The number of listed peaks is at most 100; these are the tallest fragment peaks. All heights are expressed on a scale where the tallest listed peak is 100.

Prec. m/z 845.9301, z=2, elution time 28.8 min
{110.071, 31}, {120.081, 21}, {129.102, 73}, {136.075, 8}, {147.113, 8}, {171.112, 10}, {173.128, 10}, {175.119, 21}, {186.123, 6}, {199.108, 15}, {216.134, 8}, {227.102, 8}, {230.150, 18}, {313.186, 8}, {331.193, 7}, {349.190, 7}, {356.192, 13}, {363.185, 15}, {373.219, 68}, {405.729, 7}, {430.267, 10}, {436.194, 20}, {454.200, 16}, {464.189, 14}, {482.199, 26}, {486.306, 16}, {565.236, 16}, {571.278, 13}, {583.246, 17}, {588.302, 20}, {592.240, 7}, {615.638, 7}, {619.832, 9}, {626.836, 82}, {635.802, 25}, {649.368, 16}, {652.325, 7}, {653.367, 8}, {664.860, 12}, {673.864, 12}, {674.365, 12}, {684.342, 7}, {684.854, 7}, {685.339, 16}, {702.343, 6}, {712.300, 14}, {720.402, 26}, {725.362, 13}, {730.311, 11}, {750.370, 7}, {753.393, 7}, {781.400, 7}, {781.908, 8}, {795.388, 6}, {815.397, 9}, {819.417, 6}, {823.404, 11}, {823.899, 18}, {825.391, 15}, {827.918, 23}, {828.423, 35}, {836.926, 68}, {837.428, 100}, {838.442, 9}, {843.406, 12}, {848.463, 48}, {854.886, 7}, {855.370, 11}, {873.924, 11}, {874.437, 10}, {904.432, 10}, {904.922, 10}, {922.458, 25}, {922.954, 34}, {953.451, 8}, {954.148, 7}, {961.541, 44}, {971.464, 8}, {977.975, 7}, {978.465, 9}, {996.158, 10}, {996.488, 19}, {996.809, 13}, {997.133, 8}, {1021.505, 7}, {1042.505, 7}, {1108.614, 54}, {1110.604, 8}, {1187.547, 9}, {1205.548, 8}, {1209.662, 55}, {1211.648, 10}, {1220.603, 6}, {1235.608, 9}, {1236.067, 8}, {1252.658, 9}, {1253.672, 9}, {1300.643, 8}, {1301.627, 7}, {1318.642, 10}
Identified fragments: y1 (175.119) | y3 (373.219) | y4 (486.306) | y5 (649.368) | y6 (720.402) | y7 (848.463) | y8 (961.541) | y9 (1108.614) | y10 (1209.662) | y11 2+ (673.864) | y14 2+ (781.400) | b5 (482.199) | b6 (583.246) | b7 (730.311) | b8 (843.406) | b9 (971.464) | b10 (1042.505) | b11 (1205.548) | b12 (1318.642) | y3-NH3 (356.192) | y11-H2O 2+ (664.860) | b5-H2O (464.189) | b6-H2O (565.236) | b7-H2O (712.300) | b8-H2O (825.391) | b9-H2O (953.451) | b11-H2O (1187.547) | b12-H2O (1300.643) | b12-NH3 (1301.627) | b14-NH3 2+ (750.370) | prec-H2O 2+ (836.926) | PT-CO internal (171.112) | PT internal (199.108) | IQA internal (313.186) | imm. H (110.071) | imm. F (120.081) | imm. Y (136.075) | y11 2+ 13C (674.365) | y14 2+ 13C (781.908) | prec-H2O 2+ 13C (837.428)
Candidates:
1) EGTGHTFIQAYIPTR - 0.99
Modifications: none | Mass error: -1.1 ppm | Matched intensity: 51% | Protein: Large ribosomal subunit assembly factor BipA (bipA, B2UQ24) | Taxon: Akkermansia muciniphila | Precursor neutral mass: 1689.846 Da | Order not fixed by the main ion series: G2-G4, P13-T14

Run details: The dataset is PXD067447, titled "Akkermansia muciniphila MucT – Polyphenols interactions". Sample source (organism): Akkermansia muciniphila ATCC BAA-835. Sample conditions: strain: MucT (ATCC BAA-835); material: cells; medium: basal medium; treatment: vehicle control; time: 21 h. Protease for the digest: trypsin. Instrument: Orbitrap Exploris 480 (fragmentation by HCD).